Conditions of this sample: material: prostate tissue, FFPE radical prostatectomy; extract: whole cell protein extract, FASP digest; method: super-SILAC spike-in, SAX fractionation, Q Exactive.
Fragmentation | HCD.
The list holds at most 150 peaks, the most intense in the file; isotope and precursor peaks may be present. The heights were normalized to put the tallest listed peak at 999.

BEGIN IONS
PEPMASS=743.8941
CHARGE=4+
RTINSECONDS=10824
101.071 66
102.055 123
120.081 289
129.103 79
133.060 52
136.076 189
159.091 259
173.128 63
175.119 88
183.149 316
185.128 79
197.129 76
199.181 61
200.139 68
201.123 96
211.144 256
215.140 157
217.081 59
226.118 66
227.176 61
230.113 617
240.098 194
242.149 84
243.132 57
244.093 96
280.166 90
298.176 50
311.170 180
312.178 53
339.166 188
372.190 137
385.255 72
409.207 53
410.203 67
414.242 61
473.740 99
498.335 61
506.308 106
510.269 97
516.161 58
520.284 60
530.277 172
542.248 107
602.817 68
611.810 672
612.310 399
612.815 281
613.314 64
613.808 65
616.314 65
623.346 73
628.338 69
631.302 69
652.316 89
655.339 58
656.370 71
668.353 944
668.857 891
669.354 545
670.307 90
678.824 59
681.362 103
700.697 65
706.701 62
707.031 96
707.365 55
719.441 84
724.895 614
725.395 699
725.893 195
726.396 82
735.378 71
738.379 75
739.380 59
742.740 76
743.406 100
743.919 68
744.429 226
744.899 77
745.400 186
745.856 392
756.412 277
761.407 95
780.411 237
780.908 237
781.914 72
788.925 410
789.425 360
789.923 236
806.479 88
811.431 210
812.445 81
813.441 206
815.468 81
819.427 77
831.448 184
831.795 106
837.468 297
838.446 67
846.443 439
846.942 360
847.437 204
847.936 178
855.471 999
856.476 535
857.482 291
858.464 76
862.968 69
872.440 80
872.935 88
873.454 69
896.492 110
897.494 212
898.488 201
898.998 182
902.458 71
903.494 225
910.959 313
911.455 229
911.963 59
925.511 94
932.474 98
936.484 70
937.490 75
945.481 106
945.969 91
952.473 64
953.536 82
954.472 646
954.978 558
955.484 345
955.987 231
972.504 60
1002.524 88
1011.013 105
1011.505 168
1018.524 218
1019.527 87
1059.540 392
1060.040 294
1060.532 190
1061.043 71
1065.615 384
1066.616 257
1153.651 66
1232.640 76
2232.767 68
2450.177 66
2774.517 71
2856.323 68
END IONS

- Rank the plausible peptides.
  (pyro)-QPIPVHTVPLSEDQLLYLPFRNC(cam)PR
Reliability: 99%
Alternative assignments: n/a

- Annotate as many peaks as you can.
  {"101.071": "imm. Q", "102.055": "imm. E", "120.081": "imm. F", "136.076": "imm. Y", "173.128": "int(TV-CO)", "175.119": "y1+", "183.149": "int(PI-CO)", "197.129": "int(PV)", "199.181": "int(LL-CO)", "201.123": "int(TV)", "211.144": "int(PI)", "217.081": "int(SE)", "227.176": "int(LL)", "242.149": "int(QL)", "244.093": "int(DQ)", "280.166": "int(TVP-H2O)", "298.176": "int(TVP)", "473.740": "y7++", "530.277": "y8++", "542.248": "int(PLSED)", "611.810": "y9++", "612.310": "y9++ M+1", "612.815": "y9++ M+2", "613.314": "y9++ M+3", "668.353": "y10++", "668.857": "y10++ M+1", "669.354": "y10++ M+2", "670.307": "int(PLSEDQ)", "706.701": "y17+++", "707.031": "y17+++ M+1", "707.365": "y17+++ M+2", "724.895": "y11++", "725.395": "y11++ M+1", "725.893": "y11++ M+2", "726.396": "y11++ M+3", "738.379": "b7-H2O+", "739.380": "b7-H2O+ M+1", "756.412": "b7+", "780.411": "y12-NH3++", "780.908": "y12-NH3++ M+1", "788.925": "y12++", "789.425": "y12++ M+1", "789.923": "y12++ M+2", "819.427": "b15++", "837.468": "b8-H2O+", "838.446": "b8-NH3+", "846.443": "y13++", "846.942": "y13++ M+1", "847.437": "y13++ M+2", "847.936": "y13++ M+3", "855.471": "b8+", "856.476": "b8+ M+1", "857.482": "b8+ M+2", "902.458": "y14-NH3++", "910.959": "y14++", "911.455": "y14++ M+1", "911.963": "y14++ M+2", "945.481": "y15-H2O++", "945.969": "y15-NH3++", "954.472": "y15++", "954.978": "y15++ M+1", "955.484": "y15++ M+2", "955.987": "y15++ M+3", "1002.524": "y16-NH3++", "1011.013": "y16++", "1059.540": "y8+", "1065.615": "b10+", "1066.616": "b10+ M+1"}

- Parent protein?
  Prostatic acid phosphatase (ACP3, P15309), residues 139 to 163.

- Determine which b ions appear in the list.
  b7, b8, b10 and b15.